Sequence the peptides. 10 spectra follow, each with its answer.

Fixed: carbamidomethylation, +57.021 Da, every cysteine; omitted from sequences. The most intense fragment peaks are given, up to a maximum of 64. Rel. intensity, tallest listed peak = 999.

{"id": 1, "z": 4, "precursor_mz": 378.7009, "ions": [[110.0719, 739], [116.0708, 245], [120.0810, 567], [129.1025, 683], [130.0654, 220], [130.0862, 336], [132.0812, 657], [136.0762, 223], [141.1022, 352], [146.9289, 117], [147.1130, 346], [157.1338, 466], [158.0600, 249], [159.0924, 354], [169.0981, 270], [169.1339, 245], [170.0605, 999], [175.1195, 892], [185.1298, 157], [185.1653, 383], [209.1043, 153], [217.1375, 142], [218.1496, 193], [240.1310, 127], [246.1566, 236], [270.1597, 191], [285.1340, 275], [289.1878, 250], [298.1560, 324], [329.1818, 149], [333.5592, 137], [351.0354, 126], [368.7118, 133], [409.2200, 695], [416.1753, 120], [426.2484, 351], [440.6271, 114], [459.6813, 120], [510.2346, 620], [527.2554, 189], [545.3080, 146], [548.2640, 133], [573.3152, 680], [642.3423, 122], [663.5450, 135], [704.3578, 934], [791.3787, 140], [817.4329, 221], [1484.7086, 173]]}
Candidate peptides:
#1 WKPDPALMFHAAK [0.99]
Modified residues: none
Bonds covered: 8 of 12
Residues the ladder does not order: W1-D4, P5-A6
Assigned peaks:
immonium H 110.0719
immonium F 120.0810
y1-H2O 129.1025
y1-NH3 130.0862
PA-CO internal 141.1022
y1 147.1130
AL-CO internal 157.1338
immonium W 159.0924
PA internal 169.0981
AL internal 185.1298
HA internal 209.1043
y2 218.1496
FH internal 285.1340
y3 289.1878
b2-NH3 298.1560
y9^3 329.1818
y7^2 409.2200
MFH internal 416.1753
y4 426.2484
b4-NH3 510.2346
b4 527.2554
y5 573.3152
y6 704.3578
y7 817.4329

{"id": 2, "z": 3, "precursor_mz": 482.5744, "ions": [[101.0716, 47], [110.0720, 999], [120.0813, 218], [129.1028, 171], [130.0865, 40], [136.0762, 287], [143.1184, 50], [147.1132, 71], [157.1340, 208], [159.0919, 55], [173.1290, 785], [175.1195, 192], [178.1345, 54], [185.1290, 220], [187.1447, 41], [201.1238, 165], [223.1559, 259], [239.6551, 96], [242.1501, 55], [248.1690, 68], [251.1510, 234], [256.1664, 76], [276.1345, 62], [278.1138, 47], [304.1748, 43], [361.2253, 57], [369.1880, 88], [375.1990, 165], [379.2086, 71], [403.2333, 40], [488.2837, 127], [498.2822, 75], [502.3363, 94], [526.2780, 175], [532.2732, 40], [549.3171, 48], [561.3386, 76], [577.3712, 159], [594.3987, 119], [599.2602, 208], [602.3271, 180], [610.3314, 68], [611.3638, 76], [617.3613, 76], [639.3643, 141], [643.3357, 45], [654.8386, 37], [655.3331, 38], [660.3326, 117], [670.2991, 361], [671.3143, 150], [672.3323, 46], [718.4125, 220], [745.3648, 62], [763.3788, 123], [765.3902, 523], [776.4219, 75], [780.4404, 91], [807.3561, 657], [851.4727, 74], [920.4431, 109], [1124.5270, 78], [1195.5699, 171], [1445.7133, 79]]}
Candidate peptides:
#1 HLAGFIHACYTR [0.99]
Modified residues: only the fixed ones
Bonds covered: 8 of 11
Taxon: Enterobacter cloacae
Residues the ladder does not order: H1-L2, C9-T11
Assigned peaks:
immonium H 110.0720
immonium F 120.0813
immonium Y 136.0762
LA-CO internal 157.1340
y1 175.1195
LA internal 185.1290
a2 223.1559
LAG internal 242.1501
b2 251.1510
AGF internal 276.1345
b3-H2O 304.1748
b4 379.2086
a5 498.2822
b5 526.2780
y4 599.2602
a6 611.3638
b6 639.3643
y5 670.2991
b7 776.4219
y6 807.3561
y7 920.4431
y9 1124.5270
y10 1195.5699
precursor 1445.7133

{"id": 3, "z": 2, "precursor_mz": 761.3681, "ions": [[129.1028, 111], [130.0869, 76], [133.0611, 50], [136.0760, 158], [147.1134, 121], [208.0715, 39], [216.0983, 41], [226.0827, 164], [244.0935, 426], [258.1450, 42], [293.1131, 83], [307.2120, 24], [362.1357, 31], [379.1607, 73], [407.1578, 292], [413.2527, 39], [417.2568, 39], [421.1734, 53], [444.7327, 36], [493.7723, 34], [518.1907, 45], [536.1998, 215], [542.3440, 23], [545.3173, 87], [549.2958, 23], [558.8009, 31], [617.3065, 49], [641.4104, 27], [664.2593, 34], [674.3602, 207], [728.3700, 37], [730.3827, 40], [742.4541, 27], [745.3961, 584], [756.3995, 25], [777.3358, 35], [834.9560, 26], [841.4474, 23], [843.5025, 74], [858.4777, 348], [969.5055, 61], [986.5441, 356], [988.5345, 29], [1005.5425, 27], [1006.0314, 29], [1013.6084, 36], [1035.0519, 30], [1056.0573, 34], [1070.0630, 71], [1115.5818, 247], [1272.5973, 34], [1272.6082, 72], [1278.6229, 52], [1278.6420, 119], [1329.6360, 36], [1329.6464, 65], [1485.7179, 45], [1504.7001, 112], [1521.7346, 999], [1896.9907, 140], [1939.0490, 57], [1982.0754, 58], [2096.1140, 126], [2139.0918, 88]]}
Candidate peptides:
#1 TVTM(+15.99)KPAAVAEEGMA [0.90]
Modified residues: oxidation on M4
Bonds covered: 4 of 14
Residues the ladder does not order: T1-P6, A8-A10, E12-A15
Assigned peaks:
y4 407.1578
b10^2 493.7723
y5-H2O 518.1907
y5 536.1998
b11-H2O^2 549.2958
b6 674.3602
b7-NH3 728.3700
b7 745.3961
y8 777.3358
b10-NH3 969.5055
b10 986.5441
b11 1115.5818
precursor 1521.7346

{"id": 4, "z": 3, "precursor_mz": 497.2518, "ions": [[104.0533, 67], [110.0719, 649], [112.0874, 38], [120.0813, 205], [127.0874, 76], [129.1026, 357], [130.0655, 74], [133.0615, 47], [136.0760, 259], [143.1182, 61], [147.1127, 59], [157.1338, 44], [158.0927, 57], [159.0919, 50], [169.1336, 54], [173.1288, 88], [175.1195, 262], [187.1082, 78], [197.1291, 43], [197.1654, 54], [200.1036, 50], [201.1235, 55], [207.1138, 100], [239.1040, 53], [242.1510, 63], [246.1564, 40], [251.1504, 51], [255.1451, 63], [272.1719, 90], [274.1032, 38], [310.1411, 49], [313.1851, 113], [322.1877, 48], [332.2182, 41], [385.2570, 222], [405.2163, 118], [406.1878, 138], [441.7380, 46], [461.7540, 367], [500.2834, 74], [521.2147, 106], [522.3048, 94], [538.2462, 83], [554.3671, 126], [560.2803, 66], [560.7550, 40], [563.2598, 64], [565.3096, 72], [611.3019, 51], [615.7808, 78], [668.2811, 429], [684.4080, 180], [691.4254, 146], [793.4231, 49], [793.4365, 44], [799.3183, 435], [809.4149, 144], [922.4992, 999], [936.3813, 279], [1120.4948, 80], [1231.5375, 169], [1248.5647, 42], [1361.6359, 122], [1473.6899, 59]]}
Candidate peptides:
#1 KLQALHMFDCAR [0.99]
Modified residues: only the fixed ones
Bonds covered: 10 of 11
Residues the ladder does not order: A4-L5
Assigned peaks:
immonium M 104.0533
immonium H 110.0719
immonium R-NH3 112.0874
immonium F 120.0813
y1-NH3 158.0927
y1 175.1195
QA internal 200.1036
LQ internal 242.1510
y2 246.1564
LH internal 251.1504
LQA internal 313.1851
ALH internal 322.1877
y3 406.1878
y4 521.2147
b5 554.3671
y9^2 560.7550
y10-H2O^2 615.7808
y5 668.2811
b6 691.4254
y6 799.3183
y7 936.3813
y9 1120.4948
y10-NH3 1231.5375
y10 1248.5647
y11 1361.6359

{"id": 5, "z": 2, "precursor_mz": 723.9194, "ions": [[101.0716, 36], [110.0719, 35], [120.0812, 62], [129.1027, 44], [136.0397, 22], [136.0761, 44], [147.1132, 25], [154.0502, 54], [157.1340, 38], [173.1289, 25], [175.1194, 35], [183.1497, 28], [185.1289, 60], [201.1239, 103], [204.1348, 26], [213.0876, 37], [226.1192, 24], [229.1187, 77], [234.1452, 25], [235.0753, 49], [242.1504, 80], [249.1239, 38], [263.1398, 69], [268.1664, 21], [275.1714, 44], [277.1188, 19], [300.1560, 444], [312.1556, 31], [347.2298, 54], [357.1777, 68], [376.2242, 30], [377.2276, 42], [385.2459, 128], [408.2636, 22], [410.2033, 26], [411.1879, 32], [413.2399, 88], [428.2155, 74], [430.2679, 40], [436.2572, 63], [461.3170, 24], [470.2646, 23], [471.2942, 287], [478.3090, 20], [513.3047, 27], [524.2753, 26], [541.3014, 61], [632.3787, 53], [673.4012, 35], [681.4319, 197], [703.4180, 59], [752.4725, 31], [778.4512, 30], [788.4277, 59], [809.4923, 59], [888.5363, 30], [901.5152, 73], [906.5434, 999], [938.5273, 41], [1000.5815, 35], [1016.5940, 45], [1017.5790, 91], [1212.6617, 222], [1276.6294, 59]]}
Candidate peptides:
#1 LADLQPGAPLPVAGK [0.99]
Modified residues: none
Bonds covered: 11 of 14
Taxon: Enterobacter cloacae
Residues the ladder does not order: L1-A2, P9-L10, P11-V12
Assigned peaks:
immonium Q 101.0716
y1-H2O 129.1027
y1 147.1132
a2 157.1340
b2 185.1289
DL-CO internal 201.1239
y2 204.1348
QP internal 226.1192
DL internal 229.1187
LQ internal 242.1504
PVA internal 268.1664
y3 275.1714
b3 300.1560
DLQ internal 357.1777
a4 385.2459
b4 413.2399
ADLQ internal 428.2155
PGAPL internal 436.2572
y5 471.2942
a5 513.3047
b5-NH3 524.2753
b5 541.3014
y7 681.4319
y8 752.4725
y9 809.4923
y10 906.5434
y11-NH3 1017.5790

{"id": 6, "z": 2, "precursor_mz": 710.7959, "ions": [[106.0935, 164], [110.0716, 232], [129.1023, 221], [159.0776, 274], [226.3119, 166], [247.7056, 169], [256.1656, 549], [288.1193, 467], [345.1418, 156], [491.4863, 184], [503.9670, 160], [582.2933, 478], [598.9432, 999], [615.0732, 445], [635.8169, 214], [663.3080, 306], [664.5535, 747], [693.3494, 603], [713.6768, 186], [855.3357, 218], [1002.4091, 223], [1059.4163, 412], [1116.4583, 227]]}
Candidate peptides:
#1 SEGASYYFLDPDG [0.90]
Modified residues: none
Bonds covered: 3 of 12
Residues the ladder does not order: S1-A4, S5-Y7, F8-D10, P11-G13
Assigned peaks:
y3 288.1193
b4 345.1418
y6 663.3080

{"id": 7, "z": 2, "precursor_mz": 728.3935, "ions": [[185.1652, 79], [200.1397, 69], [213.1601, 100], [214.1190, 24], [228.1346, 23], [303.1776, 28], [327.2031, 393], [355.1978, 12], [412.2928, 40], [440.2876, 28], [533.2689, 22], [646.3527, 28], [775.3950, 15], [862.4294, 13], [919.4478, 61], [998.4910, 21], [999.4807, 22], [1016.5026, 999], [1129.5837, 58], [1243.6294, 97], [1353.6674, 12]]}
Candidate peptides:
#1 IVNLPGSEITEQR [0.99]
Modified residues: none
Bonds covered: 9 of 12
Residues the ladder does not order: I1-V2, T10-E11, Q12-R13
Assigned peaks:
a2 185.1652
NL-CO internal 200.1397
b2 213.1601
VN internal 214.1190
NL internal 228.1346
y2 303.1776
b3 327.2031
LPGS internal 355.1978
a4 412.2928
b4 440.2876
y4 533.2689
y5 646.3527
y6 775.3950
y7 862.4294
y8 919.4478
y9-H2O 998.4910
y9-NH3 999.4807
y9 1016.5026
y10 1129.5837
y11 1243.6294

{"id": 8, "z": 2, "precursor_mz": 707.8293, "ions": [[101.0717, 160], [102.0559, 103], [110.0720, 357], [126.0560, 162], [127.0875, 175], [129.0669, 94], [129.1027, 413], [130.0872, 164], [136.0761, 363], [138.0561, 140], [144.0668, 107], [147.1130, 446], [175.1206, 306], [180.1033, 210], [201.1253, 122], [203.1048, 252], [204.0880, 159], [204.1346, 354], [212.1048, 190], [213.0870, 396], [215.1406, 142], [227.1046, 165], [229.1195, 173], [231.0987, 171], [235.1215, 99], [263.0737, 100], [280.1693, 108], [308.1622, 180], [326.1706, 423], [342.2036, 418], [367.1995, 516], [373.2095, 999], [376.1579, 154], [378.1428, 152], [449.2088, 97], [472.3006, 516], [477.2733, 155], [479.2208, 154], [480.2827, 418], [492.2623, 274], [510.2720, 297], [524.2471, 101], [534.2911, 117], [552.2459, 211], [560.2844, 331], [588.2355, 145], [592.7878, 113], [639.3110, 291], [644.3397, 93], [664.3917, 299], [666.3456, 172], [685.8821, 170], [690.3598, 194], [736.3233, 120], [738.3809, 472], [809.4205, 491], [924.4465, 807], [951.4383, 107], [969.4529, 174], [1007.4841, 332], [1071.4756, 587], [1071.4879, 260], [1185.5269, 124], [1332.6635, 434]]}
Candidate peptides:
#1 ETLM(+15.99)DAVEHPEK [0.99]
Modified residues: oxidation on M4
Bonds covered: 9 of 11
Taxon: Enterobacter cloacae
Residues the ladder does not order: E1-T2, P10-E11
Assigned peaks:
a1 102.0559
immonium H 110.0720
y1-H2O 129.1027
y1-NH3 130.0872
y1 147.1130
VE-CO internal 201.1253
a2 203.1048
b2-H2O 213.0870
TL internal 215.1406
PE internal 227.1046
VE internal 229.1195
b2 231.0987
HP internal 235.1215
b3-H2O 326.1706
y3 373.2095
LM(+15.99)D internal 376.1579
y4-H2O 492.2623
y4 510.2720
b5-H2O 588.2355
y10^2 592.7878
y5 639.3110
y6 738.3809
y7 809.4205
y8 924.4465
y9-CH4SO 1007.4841
y9 1071.4756

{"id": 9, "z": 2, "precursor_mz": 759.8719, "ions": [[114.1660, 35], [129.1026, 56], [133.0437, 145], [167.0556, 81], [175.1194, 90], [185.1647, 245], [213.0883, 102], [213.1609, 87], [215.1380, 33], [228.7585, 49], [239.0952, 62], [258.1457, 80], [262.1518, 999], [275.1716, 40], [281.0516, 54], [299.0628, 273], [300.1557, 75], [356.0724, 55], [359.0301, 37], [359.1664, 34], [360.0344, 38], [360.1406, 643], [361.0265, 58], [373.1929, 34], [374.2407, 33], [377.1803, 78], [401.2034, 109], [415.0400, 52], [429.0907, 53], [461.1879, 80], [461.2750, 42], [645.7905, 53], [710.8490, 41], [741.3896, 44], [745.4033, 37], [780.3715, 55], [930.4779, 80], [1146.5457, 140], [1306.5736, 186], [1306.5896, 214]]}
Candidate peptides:
#1 VLCSENAHFSVQK [0.99]
Modified residues: only the fixed ones
Bonds covered: 7 of 12
Residues the ladder does not order: V1-L2, S4-E5, N6-A7, H8-F9, Q12-K13
Assigned peaks:
y1-H2O 129.1026
immonium C(cam) 133.0437
a2 185.1647
b2 213.1609
y2-NH3 258.1457
y2 275.1716
b3 373.1929
y3 374.2407
y4 461.2750
y6 745.4033
y8 930.4779
y10 1146.5457
y11 1306.5896

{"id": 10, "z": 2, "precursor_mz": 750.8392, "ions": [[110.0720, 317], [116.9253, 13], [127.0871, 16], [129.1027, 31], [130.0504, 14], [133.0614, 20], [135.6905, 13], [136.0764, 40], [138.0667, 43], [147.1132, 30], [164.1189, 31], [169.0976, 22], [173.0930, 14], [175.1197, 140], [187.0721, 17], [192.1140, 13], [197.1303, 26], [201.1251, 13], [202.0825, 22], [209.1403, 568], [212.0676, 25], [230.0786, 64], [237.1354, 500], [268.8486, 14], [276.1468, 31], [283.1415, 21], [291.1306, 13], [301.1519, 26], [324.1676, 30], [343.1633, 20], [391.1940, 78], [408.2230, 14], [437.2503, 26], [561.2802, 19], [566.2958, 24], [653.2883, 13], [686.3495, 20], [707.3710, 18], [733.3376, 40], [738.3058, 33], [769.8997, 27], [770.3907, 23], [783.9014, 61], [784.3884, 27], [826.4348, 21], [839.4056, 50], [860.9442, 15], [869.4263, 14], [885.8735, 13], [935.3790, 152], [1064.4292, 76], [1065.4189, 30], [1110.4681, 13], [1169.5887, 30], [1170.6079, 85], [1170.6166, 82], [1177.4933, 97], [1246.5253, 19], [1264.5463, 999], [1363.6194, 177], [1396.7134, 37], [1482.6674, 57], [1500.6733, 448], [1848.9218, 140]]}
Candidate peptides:
#1 HVSLEGEGWDTDR [0.99]
Modified residues: none
Bonds covered: 7 of 12
Taxon: Enterobacter cloacae
Residues the ladder does not order: G6-D10, T11-D12
Assigned peaks:
immonium H 110.0720
y1 175.1197
EG internal 187.0721
SL internal 201.1251
a2 209.1403
b2 237.1354
b3 324.1676
y3 391.1940
b4 437.2503
b5 566.2958
y8 935.3790
y9 1064.4292
b10 1110.4681
y11-H2O 1246.5253
y11 1264.5463
y12 1363.6194
precursor 1500.6733

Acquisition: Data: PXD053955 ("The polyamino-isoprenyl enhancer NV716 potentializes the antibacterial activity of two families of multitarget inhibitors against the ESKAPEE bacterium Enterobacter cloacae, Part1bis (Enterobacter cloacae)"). The sample was obtained from Enterobacter cloacae. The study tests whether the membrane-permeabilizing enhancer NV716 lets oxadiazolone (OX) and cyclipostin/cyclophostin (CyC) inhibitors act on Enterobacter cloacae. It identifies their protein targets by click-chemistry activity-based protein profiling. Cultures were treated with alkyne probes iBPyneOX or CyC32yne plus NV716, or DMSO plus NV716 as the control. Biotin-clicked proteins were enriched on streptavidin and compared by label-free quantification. The digest was prepared with trypsin. The mass spectrometer used for acquisition was Q Exactive Plus. Peaks come from MaxQuant's processed lists, in which most multiply charged fragments are given as 1+.